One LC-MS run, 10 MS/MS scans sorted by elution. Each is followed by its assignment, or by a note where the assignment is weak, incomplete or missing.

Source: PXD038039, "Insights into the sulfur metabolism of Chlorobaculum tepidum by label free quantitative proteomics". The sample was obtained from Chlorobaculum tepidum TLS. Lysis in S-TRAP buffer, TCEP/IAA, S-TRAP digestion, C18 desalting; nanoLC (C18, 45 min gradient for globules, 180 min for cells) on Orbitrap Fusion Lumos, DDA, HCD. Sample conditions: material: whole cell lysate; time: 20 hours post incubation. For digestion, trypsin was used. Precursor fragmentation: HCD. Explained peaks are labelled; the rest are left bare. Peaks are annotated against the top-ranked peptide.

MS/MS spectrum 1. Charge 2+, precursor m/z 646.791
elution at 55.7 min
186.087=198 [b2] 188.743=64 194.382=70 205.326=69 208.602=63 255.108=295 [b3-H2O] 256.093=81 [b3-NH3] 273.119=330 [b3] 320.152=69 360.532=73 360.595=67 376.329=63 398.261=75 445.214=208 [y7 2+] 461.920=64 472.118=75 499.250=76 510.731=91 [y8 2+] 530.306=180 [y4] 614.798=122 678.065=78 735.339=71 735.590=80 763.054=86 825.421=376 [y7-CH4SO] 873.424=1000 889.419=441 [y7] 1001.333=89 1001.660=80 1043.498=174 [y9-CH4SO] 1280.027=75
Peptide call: ANSMPM(+15.99)DNIQR - fairly high
Elemental formula: C50H85N17O19S2
Protein's organism: Chlorobaculum tepidum

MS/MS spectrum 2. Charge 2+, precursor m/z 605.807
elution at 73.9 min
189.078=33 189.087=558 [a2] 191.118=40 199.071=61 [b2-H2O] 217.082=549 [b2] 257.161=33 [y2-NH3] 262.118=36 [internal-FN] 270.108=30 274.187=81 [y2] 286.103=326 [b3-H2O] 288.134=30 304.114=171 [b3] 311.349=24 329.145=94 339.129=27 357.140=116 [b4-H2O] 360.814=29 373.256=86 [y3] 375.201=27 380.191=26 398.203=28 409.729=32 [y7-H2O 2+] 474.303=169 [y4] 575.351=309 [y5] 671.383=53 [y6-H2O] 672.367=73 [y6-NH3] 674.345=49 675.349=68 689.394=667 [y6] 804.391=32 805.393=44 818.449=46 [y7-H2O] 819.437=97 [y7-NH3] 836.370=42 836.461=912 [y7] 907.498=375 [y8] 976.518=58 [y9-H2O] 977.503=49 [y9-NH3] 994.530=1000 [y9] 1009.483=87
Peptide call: SESAFNTTVVR - high
Elemental formula: C51H83N15O19
Protein's organism: Chlorobaculum tepidum

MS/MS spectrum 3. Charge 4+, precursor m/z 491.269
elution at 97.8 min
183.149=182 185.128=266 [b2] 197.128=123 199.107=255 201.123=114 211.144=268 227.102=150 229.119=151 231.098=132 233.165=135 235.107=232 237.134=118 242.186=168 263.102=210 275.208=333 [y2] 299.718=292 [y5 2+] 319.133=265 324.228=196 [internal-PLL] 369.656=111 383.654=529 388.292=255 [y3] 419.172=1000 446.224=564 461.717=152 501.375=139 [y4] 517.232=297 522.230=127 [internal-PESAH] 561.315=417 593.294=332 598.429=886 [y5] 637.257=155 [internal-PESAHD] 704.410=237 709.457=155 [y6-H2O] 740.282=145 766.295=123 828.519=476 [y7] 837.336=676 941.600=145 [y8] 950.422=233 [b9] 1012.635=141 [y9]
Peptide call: ALPESAHDEAITEPLLKK - fairly high
Elemental formula: C87H144N22O29
Protein's organism: Chlorobaculum tepidum

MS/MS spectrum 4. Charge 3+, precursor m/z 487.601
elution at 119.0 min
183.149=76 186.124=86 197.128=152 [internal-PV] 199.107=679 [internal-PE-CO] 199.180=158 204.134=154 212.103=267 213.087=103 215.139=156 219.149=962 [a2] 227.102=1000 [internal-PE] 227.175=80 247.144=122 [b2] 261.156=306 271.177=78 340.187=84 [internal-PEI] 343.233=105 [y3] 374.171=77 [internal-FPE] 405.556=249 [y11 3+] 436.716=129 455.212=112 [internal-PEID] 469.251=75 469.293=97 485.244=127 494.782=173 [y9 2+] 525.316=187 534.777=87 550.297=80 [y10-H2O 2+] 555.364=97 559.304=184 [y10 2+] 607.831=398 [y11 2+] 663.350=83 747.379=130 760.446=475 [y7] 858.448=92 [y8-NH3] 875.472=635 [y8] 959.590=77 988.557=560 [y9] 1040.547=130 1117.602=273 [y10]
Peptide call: VFPEIDGGRFPVK - high
Elemental formula: C69H105N17O18
Protein's organism: Chlorobaculum tepidum

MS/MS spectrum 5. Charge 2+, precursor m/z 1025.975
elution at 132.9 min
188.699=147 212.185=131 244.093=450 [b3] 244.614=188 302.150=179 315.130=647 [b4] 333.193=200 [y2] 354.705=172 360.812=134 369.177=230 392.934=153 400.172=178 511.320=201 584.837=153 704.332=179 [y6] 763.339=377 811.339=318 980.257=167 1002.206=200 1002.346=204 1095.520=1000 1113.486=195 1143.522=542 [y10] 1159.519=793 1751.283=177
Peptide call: GADAVFTM(+15.99)VPPNMNAADWK - medium / GADAVFTMVPPNM(+15.99)NAADWK - very low
The doubt is over which residue is modified.
Protein's organism: Chlorobaculum tepidum

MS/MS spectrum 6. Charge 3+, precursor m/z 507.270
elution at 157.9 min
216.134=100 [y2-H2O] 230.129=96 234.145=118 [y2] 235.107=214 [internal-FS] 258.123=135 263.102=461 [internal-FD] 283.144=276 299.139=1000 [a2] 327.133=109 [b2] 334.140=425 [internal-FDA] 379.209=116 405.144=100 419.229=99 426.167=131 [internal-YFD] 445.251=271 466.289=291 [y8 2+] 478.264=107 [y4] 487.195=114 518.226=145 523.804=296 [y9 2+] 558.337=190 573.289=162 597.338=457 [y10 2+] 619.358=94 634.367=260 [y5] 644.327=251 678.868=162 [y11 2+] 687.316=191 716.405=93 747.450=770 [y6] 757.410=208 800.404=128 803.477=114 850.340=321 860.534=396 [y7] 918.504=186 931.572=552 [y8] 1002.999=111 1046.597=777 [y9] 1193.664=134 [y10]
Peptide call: YYFDAILRPFSK - high
Elemental formula: C75H106N16O18
Protein's organism: Chlorobaculum tepidum

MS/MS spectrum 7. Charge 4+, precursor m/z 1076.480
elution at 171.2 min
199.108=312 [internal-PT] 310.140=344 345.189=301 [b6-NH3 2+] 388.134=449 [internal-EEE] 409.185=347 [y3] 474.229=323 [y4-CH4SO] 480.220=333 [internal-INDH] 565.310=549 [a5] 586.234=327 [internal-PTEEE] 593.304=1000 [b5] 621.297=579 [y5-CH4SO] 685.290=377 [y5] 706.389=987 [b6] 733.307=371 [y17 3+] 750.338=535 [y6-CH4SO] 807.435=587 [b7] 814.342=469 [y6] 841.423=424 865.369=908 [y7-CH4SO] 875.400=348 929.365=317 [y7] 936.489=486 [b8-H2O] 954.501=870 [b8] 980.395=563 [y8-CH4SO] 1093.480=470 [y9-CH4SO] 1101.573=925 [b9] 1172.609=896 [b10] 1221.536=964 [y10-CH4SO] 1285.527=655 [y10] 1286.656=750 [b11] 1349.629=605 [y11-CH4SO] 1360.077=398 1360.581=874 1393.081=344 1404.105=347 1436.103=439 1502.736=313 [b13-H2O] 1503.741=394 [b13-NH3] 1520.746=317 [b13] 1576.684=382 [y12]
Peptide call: IINDHITFFANFSPTEEEFSEEEYKQLDDEFESM(+15.99)R - fairly high
Elemental formula: C191H272N44O68S
Protein's organism: Chlorobaculum tepidum

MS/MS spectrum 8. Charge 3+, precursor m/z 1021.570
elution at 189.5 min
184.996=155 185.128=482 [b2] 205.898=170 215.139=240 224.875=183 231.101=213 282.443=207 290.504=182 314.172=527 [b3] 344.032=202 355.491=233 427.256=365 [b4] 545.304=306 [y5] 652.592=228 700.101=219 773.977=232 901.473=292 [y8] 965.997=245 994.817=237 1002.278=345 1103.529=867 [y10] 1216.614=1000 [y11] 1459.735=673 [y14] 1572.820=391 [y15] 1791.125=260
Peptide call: AIELLGPEIVDKLVIGSVLSDQEVEAAVR - fairly high
Elemental formula: C136H232N34O45
Protein's organism: Chlorobaculum tepidum

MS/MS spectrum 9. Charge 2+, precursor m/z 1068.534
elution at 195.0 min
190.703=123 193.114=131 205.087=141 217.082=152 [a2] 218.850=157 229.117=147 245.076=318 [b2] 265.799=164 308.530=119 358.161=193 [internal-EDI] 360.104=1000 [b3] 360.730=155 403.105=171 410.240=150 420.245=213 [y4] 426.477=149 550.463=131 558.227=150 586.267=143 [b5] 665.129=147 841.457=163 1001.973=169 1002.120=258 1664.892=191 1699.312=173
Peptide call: DEDILGLFDLVEEVEVSSK - low

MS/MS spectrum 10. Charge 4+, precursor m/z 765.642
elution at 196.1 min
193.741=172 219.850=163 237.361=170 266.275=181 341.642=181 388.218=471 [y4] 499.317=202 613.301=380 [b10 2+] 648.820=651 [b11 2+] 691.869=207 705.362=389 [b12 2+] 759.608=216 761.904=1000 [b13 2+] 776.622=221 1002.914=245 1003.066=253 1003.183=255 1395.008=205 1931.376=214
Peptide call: LREFQDLGHEAILIIGDFTAM(+15.99)IGDPSGK - low